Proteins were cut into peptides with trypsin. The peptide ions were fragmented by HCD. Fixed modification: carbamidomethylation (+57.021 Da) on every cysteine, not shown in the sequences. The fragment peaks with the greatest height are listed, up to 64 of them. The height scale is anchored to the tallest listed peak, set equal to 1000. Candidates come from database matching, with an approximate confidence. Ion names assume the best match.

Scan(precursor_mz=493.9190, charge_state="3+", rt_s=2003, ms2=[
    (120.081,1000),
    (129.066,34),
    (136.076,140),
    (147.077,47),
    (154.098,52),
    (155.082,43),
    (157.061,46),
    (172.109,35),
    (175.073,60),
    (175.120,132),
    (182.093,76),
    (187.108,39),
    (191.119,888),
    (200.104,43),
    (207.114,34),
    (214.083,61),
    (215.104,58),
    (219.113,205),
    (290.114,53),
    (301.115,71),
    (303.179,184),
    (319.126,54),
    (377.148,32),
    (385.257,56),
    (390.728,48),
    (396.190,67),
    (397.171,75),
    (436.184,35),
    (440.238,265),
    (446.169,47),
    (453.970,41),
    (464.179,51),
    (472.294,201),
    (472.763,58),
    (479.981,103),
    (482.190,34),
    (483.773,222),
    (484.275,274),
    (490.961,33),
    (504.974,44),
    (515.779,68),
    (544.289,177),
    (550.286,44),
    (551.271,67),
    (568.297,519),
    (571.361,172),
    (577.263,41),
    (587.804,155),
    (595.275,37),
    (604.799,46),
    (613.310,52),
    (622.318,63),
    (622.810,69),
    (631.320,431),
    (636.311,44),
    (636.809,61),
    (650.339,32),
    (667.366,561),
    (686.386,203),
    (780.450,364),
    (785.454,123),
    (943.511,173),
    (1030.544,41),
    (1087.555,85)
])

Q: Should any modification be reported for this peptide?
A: No modification to report.

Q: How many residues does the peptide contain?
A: Number of residues: 13.

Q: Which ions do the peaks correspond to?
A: 120.081 Imm-F | 136.076 Imm-Y | 147.077 internal SS-CO | 157.061 internal SS-H2O | 175.073 internal SS | 175.120 y(1) | 191.119 a(2) | 219.113 b(2) | 303.179 y(2) | 319.126 internal SSGS | 390.728 y(6)++ | 440.238 y(3) | 515.779 y(8)++ | 544.289 y(9)++ | 550.286 y(4)-H2O | 551.271 y(4)-NH3 | 568.297 y(4) | 587.804 y(10)++ | 622.318 y(11)-H2O++ | 622.810 y(11)-NH3++ | 631.320 y(11)++ | 650.339 y(5)-NH3 | 667.366 y(5) | 780.450 y(6) | 943.511 y(7) | 1030.544 y(8)

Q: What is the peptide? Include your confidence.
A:
1) AFSSGSYLVQHQR 99%

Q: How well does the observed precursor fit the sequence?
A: Taking 493.9162 as the calculated m/z, the error equals +5.8 ppm.

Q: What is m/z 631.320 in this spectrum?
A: m/z 631.320 represents y(11)++, namely the last 11 residues (SSGSYLVQHQR), charge 2+.